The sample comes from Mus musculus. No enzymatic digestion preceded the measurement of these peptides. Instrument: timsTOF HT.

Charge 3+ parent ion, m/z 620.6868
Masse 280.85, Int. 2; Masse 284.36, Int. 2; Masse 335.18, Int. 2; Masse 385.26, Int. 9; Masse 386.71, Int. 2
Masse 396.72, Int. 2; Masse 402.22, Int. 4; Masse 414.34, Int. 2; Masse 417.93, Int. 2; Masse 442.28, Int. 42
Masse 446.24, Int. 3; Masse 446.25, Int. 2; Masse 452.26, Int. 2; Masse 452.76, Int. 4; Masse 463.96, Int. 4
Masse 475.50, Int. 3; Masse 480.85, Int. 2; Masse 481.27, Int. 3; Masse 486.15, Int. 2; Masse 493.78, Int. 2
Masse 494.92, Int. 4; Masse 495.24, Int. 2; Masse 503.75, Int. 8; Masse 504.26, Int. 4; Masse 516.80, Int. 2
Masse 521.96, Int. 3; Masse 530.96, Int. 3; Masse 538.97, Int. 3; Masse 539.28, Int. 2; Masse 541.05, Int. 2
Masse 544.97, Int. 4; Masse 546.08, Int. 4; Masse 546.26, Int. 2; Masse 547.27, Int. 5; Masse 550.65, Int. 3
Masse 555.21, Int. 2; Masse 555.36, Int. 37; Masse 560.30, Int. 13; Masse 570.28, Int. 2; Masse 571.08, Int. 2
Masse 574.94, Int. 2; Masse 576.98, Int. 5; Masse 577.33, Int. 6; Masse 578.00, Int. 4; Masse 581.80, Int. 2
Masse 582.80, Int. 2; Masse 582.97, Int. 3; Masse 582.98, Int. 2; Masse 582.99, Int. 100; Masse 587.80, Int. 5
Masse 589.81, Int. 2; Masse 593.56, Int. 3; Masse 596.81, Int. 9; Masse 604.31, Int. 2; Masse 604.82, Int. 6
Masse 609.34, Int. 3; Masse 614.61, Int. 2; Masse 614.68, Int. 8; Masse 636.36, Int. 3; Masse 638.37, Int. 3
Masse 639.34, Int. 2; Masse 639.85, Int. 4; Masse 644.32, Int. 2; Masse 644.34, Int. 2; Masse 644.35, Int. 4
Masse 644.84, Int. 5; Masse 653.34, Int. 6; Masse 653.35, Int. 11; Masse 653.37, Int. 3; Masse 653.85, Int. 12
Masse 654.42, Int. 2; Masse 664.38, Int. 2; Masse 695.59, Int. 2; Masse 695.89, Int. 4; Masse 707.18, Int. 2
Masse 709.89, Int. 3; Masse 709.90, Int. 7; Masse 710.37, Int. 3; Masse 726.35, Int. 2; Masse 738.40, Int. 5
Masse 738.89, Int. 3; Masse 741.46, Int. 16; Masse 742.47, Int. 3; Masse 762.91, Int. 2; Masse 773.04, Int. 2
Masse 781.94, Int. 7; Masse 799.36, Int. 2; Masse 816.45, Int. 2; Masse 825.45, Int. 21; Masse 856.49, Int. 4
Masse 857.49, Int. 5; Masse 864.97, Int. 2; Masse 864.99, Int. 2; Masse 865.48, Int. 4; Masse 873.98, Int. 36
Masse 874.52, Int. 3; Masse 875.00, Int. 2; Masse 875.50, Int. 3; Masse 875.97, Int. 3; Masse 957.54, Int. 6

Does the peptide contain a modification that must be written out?
Modifications to report: none.

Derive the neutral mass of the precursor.
That works out to 1859.039 Da: (m/z − 1.00728) × 3.

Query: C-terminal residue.
R, arginine.

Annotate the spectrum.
{"y3 +PIR": 385.26, "y4 +G": 442.28, "y5 +I": 555.36, "y7 +SV": 741.46, "y8 +D": 856.49, "y9 +T": 957.54, "y11 2+ +WK": 636.36, "y13 2+ +YK": 781.94, "y14 2+ +S": 825.45, "y15 2+ +P": 873.98, "y15 3+": 582.99, "b7 2+": 452.26, "b9 2+ +TD": 560.30, "b11 2+ +SV": 653.35, "b12 2+ +I": 709.89, "b13 2+ +G": 738.40, "y14-H2O 2+": 816.45, "y15-H2O 2+": 864.97, "y15-NH3 2+": 865.48, "b8-H2O 2+": 493.78, "b11-H2O 2+": 644.34, "b11-NH3 2+": 644.84, "parent-H2O 3+": 614.68, "b11 2+ iso1": 653.85}

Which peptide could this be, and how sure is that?
IPSYKWKTDSVIGPIR, 0.99